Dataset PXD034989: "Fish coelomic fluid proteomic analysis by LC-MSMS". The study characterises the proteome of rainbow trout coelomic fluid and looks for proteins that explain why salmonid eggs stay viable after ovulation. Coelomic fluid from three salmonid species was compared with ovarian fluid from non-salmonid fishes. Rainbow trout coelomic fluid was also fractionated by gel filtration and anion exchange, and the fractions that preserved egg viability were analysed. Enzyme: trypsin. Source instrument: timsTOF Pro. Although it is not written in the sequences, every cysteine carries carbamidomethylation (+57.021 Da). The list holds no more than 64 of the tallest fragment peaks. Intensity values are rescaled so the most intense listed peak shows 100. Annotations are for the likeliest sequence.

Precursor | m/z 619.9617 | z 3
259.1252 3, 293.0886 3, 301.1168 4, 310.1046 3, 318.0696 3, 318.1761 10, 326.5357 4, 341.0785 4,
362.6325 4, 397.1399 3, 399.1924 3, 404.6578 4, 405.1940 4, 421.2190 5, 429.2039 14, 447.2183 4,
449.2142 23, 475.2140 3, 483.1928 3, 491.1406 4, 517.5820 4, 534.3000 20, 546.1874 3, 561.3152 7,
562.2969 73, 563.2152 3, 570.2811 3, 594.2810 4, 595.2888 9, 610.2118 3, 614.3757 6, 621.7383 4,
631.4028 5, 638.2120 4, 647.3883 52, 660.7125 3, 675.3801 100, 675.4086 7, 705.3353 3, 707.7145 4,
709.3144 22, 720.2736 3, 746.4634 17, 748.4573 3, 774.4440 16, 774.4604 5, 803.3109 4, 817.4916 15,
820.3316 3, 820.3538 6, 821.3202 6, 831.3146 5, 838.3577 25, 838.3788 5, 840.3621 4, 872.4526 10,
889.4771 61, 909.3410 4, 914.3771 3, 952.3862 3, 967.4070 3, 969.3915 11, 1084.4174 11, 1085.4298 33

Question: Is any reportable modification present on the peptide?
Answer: No, there is none to report.

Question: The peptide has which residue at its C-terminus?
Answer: K, that is, lysine.

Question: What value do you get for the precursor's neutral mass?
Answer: Subtract 1.00728 from the m/z and multiply the result by 3: 1856.863 Da.

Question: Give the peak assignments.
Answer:
- y3, 318.1761
- y4, 447.2183
- y5, 594.2810
- y6, 709.3144
- y7, 838.3577
- y8, 969.3915
- y9, 1084.4174
- y12^2+, 705.3353
- b3, 449.2142
- b4, 562.2969
- b5, 675.3801
- b6, 774.4440
- b7, 889.4771
- y4-H2O, 429.2039
- y7-H2O, 820.3538
- y7-NH3, 821.3202
- y8-NH3, 952.3862
- b7-NH3, 872.4526
- a3, 421.2190
- a4, 534.3000
- a5, 647.3883
- int. DMED, 491.1406

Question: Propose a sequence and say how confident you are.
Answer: RYELLVDMEDFEGNK
Confidence: confident

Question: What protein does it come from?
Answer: Microfibril associated protein 4 (LOC116065589, A0A8C9XBN7, Sander lucioperca), residues 118 to 132; it is shared, with other genes numbering 10.

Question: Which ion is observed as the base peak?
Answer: The peak at m/z 675.3801 belongs to b5, i.e. the first 5 residues (RYELL), charge 1+.

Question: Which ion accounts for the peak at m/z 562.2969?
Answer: The ion at m/z 562.2969 is b4, corresponding to the first 4 residues (RYEL), charge 1+.